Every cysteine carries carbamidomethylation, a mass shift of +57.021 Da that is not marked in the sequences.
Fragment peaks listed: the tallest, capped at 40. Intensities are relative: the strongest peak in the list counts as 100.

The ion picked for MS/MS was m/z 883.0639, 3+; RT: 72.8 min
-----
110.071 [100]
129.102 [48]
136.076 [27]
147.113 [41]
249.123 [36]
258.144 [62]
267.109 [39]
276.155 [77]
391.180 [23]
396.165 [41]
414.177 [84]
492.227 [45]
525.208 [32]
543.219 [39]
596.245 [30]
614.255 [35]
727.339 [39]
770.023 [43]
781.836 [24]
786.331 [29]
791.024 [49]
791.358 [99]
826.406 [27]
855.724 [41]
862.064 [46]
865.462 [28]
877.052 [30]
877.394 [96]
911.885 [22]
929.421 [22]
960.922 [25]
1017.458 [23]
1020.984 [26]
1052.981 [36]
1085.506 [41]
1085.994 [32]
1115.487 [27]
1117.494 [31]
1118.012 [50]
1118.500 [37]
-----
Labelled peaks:
m/z 147.113: y1
m/z 276.155: y2
m/z 391.180: y3
m/z 492.227: y4
m/z 786.331: y6
m/z 1115.487: y9
m/z 781.836: y13^2
m/z 960.922: y16^2
m/z 1017.458: y17^2
m/z 1052.981: y18^2
m/z 1117.494: y19^2
m/z 791.024: y20^3
m/z 414.177: b3
m/z 543.219: b4
m/z 614.255: b5
m/z 727.339: b6
m/z 826.406: b7
m/z 1085.506: b9
m/z 129.102: y1-H2O
m/z 258.144: y2-H2O
m/z 1020.984: y18-CH4SO^2
m/z 396.165: b3-H2O
m/z 525.208: b4-H2O
m/z 596.245: b5-H2O
m/z 249.123: a2
m/z 877.052: prec-H2O^3
m/z 267.109: HE internal
m/z 110.071: imm H
m/z 136.076: imm Y
m/z 791.358: y20^3 13C
Possible peptides:
1. EFHEAIVCVGM(+15.99)DKSEIMYTDEK (99%)
Modifications: oxidation on M11
Molecular formula: C113H175N27O40S3
Theoretical neutral mass: 2646.1652 Da
Precursor mass error: +1.8 ppm
Explained intensity: 75%
From protein: Lipocalin/cytosolic fatty-acid binding domain-containing protein (LOC100050100, A0A9L0RPN5)
Order taken from the database: E1-F2, C8-V9, G10-K13, S14-I16, M17-Y18

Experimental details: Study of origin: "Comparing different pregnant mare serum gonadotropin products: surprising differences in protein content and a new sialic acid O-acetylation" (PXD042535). Source organism: Equus caballus. 50 µg of each product digested by modified FASP (3K MWCO filter, DTT reduction, iodoacetamide alkylation) with trypsin or GluC for 16 h, C18 ZipTip desalting; LC-MS/MS on Q Exactive. The sample: material: pregnant mare serum gonadotropin product; product: company D. The proteins had been digested by trypsin. Instrument for these spectra: Q Exactive.